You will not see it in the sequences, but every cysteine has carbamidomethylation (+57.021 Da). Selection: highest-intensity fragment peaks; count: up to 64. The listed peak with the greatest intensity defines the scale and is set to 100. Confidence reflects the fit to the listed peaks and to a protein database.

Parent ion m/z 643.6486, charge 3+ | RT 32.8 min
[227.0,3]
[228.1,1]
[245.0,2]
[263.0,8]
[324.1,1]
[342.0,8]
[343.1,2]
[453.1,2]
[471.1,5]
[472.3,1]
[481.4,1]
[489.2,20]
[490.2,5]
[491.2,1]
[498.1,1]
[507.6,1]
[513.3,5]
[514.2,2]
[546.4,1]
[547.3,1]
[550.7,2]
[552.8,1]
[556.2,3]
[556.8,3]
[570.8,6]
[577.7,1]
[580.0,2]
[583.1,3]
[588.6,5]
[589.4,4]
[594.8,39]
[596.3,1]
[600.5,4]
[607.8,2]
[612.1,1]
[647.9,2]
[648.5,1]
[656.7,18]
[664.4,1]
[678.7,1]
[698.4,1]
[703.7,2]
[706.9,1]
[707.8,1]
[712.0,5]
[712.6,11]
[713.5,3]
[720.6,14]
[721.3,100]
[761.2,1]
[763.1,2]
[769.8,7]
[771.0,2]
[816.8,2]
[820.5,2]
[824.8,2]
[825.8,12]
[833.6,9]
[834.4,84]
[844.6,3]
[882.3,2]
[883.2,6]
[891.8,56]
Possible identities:
  IKKNSARQVNGDEPEDE | 99%
Modifications: none
Molecular formula: C78H129N25O32
Intensity explained: 70%
Protein: Putative proline--tRNA ligase C19C7.06 (prs1, O60155)
Location: 653-669
Organism: Schizosaccharomyces pombe
Measured neutral mass: 1927.924 Da
Order not shown by the fragments: I1-K2, K3-D12, P14-E15
Peak labels:
245.0 y2-H2O
263.0 y2
471.1 y4-H2O
472.3 y4-H2O iso1
489.2 y4
490.2 y4 iso1
594.8 b16+++
656.7 b12++
721.3 b13++
825.8 b15-NH3++
834.4 b15++
844.6 y15++
891.8 b16++

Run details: The sample under study is from Schizosaccharomyces pombe OY26. Recorded for this sample: strain: oy26; material: whole cell lysate; extract: in-gel digest with GluC. Proteins were digested with Glu-C. MS instrument: LTQ Orbitrap Elite | fragmentation: CID. Expect fragment mass errors of up to 0.5 m/z.